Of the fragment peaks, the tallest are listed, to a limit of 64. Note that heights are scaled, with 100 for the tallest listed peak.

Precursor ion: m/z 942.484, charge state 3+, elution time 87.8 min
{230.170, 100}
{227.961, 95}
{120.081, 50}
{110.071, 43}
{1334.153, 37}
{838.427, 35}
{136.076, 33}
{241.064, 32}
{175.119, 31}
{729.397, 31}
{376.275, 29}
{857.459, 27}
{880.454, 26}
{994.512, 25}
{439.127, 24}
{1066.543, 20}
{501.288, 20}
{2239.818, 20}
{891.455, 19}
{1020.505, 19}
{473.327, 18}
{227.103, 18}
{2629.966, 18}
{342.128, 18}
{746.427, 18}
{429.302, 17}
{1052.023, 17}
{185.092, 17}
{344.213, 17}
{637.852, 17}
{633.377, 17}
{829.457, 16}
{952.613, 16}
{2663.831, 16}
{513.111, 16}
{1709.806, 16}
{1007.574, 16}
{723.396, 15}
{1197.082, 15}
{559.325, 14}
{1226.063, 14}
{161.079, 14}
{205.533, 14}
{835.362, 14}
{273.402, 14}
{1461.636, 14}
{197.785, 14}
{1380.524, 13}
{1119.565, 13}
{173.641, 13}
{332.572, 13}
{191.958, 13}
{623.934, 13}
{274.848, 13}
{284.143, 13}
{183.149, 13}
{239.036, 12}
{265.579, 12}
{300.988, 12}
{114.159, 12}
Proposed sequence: [+229.1629]-NLEHDLDNLREQVEEEAEGK[+229.1629] - 0.99
Chemical formula: C113[13C]8H195N31[15N]2O44 | Monoisotopic mass: 2824.4245 Da | Backbone bonds with an ion: 10 of 19 | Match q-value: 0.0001 | Observed mass: 2824.430 Da
Explained peaks: 376.275 is y1, 633.377 is y4, 891.455 is y6, 1020.505 is y7, 1119.565 is y8, 880.454 is y13++, 994.512 is y15++, 1052.023 is y16++, 344.213 is b1, 723.396 is b4, 838.427 is b5, 1066.543 is b7, 1197.082 is b18++, 429.302 is a2, 110.071 is immonium H, 230.170 is intact tag

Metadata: Source organism: Drosophila melanogaster. Sample details: material: embryos; time: 18-24 h after egg laying; extract: anti-HA immunoprecipitation; mixed conditions: BRWD3-HA IP and Oregon-R control IP, 3 replicates each. The enzyme used for digestion was trypsin. Spectra were recorded on Orbitrap Fusion using HCD fragmentation.